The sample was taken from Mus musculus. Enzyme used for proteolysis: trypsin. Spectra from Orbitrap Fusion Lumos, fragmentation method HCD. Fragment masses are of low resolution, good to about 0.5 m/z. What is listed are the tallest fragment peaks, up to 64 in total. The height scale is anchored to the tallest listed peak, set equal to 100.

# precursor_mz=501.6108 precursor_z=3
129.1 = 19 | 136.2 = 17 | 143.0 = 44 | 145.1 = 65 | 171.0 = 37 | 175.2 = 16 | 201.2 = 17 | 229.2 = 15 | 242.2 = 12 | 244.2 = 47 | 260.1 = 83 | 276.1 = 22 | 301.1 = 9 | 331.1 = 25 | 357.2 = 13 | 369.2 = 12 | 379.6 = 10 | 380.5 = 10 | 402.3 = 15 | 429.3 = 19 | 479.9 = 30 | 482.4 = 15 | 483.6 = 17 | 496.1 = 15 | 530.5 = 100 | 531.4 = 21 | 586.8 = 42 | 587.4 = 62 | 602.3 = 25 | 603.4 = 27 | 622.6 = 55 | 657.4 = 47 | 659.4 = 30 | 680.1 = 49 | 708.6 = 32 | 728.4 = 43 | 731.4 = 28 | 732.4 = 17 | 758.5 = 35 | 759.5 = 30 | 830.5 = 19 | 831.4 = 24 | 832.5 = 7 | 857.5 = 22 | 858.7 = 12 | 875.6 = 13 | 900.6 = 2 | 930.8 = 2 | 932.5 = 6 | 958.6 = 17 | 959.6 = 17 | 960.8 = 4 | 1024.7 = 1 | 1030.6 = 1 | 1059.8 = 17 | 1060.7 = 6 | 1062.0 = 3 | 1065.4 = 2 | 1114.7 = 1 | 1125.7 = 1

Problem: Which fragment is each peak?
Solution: b2 145.1; y1 175.2; b3-H2O 242.2; b3 260.1; b4 331.1; y7^2 429.3; y8^2 479.9; y9^2 530.5; y10^2 586.8; y11^2 622.6; y5 659.4; y12^2 680.1; y13^2 708.6; y6 758.5; y7 857.5; y8 958.6

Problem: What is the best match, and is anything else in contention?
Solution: SGDALTTVVVKQER
Confidence: high
Close rivals: nothing close

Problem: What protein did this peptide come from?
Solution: Smad nuclear-interacting protein 1 (Snip1, Q8BIZ6), residues 18 to 31.